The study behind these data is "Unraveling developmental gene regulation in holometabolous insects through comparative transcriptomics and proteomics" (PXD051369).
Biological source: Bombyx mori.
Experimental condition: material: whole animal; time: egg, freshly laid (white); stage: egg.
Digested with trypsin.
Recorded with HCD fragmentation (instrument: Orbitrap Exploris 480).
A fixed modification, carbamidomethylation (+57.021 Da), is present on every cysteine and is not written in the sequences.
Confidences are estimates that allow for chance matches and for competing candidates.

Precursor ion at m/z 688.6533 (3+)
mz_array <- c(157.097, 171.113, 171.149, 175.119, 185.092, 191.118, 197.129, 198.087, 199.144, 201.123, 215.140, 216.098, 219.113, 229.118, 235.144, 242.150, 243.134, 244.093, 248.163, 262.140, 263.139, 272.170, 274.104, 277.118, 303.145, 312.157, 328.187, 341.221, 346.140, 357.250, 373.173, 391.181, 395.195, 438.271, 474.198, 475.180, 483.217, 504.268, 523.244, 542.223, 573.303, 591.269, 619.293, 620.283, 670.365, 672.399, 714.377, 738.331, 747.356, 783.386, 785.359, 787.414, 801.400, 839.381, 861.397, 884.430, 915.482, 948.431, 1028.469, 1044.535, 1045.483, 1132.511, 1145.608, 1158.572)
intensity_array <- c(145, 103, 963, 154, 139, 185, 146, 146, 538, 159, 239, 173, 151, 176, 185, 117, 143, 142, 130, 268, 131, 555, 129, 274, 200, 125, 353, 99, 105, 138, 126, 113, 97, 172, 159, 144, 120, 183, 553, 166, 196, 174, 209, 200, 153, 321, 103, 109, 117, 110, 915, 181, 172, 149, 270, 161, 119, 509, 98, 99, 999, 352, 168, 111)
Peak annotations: y2 +DK = 262.140, y3 +E = 391.181, y4 +L = 504.268, y5 +D = 619.293, y6 +Q = 747.356, y7 +N = 861.397, y8 +S = 948.431, y9 +P = 1045.483, y9++ = 523.244, y10 +S = 1132.511, b2 +VV = 199.144, b3 +E = 328.187, b8 = 801.400, y3-H2O = 373.173, b8-H2O = 783.386, a2 = 171.149, internal-SP-CO = 157.097, internal-SP = 185.092, internal-LS = 201.123, internal-EL-CO = 215.140, internal-QD-CO = 216.098, internal-VE = 229.118, internal-EL = 243.134, internal-QD = 244.093, internal-SAD = 274.104, internal-PSNQD = 542.223
Peptide: VVELSADSMSPSNQDLEDK - 99%
Modified residues: none; Elemental formula: C84H138N22O36S; Calculated mass: 2062.9365 Da; Share of listed intensity explained: 52%; Bond coverage: 12 of 18; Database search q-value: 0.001; Precursor neutral mass: 2062.938 Da; Peptide ends: one end was not made by the enzyme; Residues whose order the peaks leave open: L4-S8, D18-K19